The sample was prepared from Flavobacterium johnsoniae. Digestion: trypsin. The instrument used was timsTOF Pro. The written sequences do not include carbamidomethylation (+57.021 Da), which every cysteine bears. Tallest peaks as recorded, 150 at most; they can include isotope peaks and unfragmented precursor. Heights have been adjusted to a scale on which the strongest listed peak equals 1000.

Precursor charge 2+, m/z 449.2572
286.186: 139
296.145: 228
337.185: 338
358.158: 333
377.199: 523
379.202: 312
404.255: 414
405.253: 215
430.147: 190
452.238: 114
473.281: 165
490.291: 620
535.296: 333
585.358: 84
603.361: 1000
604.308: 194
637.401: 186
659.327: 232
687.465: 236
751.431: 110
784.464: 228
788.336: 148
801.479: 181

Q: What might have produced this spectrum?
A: FFILTEK
Assignment confidence: 0.95
Not ruled out: -

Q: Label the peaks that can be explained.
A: 377.199 y3, 490.291 y4, 585.358 y5-18, 603.361 y5

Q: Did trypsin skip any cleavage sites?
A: There are none.

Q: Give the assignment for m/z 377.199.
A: m/z: 377.199 | Ion: y3 | Description: the last 3 residues (TEK), charge 1+